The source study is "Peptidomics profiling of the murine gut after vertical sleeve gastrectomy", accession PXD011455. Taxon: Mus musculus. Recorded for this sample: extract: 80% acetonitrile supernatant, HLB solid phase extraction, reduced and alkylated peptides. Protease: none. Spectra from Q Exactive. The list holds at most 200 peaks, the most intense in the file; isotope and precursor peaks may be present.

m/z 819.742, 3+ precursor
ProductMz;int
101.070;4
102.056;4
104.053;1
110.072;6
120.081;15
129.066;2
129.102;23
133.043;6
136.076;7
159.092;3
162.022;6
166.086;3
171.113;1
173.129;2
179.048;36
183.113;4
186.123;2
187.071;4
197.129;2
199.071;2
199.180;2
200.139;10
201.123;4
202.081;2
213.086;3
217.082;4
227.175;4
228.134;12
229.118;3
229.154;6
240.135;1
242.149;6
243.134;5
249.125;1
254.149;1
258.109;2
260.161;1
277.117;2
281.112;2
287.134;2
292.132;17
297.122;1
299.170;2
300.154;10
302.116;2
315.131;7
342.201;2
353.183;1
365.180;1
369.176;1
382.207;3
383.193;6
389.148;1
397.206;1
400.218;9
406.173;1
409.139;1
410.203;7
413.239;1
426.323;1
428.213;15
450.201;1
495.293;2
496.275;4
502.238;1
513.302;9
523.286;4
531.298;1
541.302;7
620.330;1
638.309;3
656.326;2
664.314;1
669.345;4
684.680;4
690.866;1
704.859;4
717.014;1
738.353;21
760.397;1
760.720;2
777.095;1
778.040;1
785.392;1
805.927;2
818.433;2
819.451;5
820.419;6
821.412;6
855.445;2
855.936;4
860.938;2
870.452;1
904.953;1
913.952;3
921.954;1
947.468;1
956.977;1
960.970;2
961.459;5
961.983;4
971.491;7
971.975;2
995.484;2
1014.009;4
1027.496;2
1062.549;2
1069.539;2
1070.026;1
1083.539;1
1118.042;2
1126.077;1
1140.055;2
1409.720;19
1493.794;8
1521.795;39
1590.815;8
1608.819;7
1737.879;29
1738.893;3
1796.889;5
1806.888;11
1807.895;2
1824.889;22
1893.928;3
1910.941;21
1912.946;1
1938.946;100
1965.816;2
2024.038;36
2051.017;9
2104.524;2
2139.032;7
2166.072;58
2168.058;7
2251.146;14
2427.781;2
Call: FTRAFDQIRMAAISESNINLC(cam), probability 99%
Chemical formula: C105H169N31O33S2; Monoisotopic mass: 2456.1940 Da; Protein's organism: Mus musculus; Stretches of unproven order: F1-T2, R3-D6, Q7-A11
Fragment ions: 1938.946 b17; 2166.072 b19; 1521.795 b13; 179.048 y1; 1737.879 b15; 1824.889 b16; 738.353 b6; 1910.941 a17; 292.132 y2; 120.081 F immonium; 228.134 int NI; 1806.888 b16-H2O; 200.139 int NI-CO; 1493.794 a13; 1590.815 b14-H2O; 1608.819 b14; 133.043 C(cam) immonium; 242.149 int QI; 961.459 b17-NH3^2; 101.070 Q immonium; 669.345 b11^2; 183.113 int IS-H2O; 217.082 int SE; 102.056 E immonium; 201.123 int IS; 704.859 b12^2; 1738.893 b15 isotope; 1807.895 b16-H2O isotope; 960.970 b17-H2O^2; 199.071 int SE-H2O; 173.129 int IS-CO; 202.081 int SN; 104.053 M immonium; 406.173 y3; 249.125 b2; 502.238 y4-NH3; 389.148 y3-NH3; 1083.539 b19^2